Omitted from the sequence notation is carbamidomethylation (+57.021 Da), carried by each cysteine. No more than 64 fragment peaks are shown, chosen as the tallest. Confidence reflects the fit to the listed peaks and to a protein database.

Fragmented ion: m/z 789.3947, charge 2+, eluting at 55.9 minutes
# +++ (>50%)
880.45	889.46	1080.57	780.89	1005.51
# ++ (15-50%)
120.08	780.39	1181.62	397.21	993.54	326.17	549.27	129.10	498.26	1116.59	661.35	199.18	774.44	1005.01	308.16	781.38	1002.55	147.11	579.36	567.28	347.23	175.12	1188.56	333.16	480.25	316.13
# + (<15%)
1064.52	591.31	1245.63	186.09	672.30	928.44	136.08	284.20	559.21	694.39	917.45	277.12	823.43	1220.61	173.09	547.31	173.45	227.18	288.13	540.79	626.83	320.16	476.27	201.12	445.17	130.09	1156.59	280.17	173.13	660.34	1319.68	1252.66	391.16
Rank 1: QGFENIDINAESLK
Reliability: 0.99
Mods: none
Chemical formula: C68H108N18O25
Backbone bonds with an ion: 11 of 13
Source protein: RelA/SpoT (SMUL_3059, A0AA86DZE8)
Taxon: Sulfurospirillum multivorans
Observed mass: 1576.775 Da
Peaks accounted for: {"147.11": "y1", "347.23": "y3", "476.27": "y4", "547.31": "y5", "661.35": "y6", "774.44": "y7", "889.46": "y8", "1002.55": "y9", "1116.59": "y10", "1245.63": "y11", "186.09": "b2", "333.16": "b3", "129.10": "y1-18", "130.09": "y1-17", "316.13": "b3-17", "445.17": "b4-17", "559.21": "b5-17", "672.30": "b6-17", "780.39": "parent-18^2", "780.89": "parent-17^2", "391.16": "int FEN", "120.08": "imm F"}
Probable second peptide in the scan: TAFAPYPEGFSYTK (2+, m/z 789.88): b2 173.09, b3 320.16, y4 498.26, y8 928.44, y10 1188.56

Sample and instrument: Species listed for the study: Sulfurospirillum multivorans and Sulfurospirillum cavolei NBRC 109482. Experimental condition: material: cells; extract: crude extract, short SDS gel cleanup. The proteins underwent trypsin digestion. Tandem mass spectra were obtained on Orbitrap Fusion by means of HCD fragmentation.